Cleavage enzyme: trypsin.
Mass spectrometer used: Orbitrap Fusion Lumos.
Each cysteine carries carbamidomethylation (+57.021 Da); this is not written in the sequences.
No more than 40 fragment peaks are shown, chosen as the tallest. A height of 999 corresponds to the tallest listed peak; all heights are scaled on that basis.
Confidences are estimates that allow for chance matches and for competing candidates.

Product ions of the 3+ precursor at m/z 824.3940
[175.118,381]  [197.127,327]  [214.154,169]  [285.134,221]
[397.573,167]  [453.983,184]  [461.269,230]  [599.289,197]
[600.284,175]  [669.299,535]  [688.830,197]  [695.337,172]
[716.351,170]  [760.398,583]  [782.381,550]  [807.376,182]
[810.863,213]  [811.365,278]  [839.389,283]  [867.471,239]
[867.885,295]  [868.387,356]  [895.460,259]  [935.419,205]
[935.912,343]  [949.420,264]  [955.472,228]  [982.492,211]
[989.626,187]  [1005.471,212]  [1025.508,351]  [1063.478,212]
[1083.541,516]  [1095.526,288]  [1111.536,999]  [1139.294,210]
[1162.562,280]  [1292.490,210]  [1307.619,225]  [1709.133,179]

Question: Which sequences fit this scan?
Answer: RYGYEIISEHQEDNYINSLK
ID confidence: secure, 99%

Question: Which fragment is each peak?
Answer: 461.27 y4; 669.30 b5; 688.83 b11^2; 782.38 b6; 810.86 b13^2; 811.37 b13^2 M+1; 867.47 a7; 867.89 b14^2; 868.39 b14^2 M+1; 895.46 b7; 949.42 b15^2; 982.49 b8; 1083.54 a9; 1095.53 y9; 1111.54 b9

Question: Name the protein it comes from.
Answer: CBS domain containing protein (Fjoh_1694, A5FJ94), residues 188 to 207.

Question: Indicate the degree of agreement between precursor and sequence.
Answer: Referenced to the computed m/z of 824.3994, the error is -6.6 ppm.